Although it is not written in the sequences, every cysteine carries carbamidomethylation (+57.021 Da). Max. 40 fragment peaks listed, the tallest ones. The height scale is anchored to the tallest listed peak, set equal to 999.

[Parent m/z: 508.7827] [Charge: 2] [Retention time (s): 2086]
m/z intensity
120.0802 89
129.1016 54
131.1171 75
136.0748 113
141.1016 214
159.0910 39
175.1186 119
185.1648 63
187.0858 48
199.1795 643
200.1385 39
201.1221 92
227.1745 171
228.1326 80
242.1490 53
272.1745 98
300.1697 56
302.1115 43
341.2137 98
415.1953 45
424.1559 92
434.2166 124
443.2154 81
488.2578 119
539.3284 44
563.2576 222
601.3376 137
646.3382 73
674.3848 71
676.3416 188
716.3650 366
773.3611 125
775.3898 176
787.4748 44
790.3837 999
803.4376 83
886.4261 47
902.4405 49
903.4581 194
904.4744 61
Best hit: IINLEVCR (99%)
Molecular formula: C43H77N13O13S; Theoretical neutral mass: 1015.5485 Da; Precursor error: +2.4 ppm; Bonds covered: 5 of 7; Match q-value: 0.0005; Protein match: RNA helicase (sacy-1, Q9N5K1); Species: Caenorhabditis elegans; Residues whose order the peaks leave open: V6-C7
Ions assigned: y1 175.1186, a2 199.1795, int IN-28 200.1385, b2 227.1745, int IN 228.1326, b3 341.2137, y3 434.2166, y4 563.2576, y5 676.3416, y6-17 773.3611, y6 790.3837

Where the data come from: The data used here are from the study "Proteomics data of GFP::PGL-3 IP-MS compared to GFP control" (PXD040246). Organism: Caenorhabditis elegans. Sample details: material: embryos; treatment: heat stress (26 °C); extract: GFP-Trap immunoprecipitation. Digestion was done with trypsin. The instrument was Orbitrap Exploris 480, and the fragmentation method was HCD.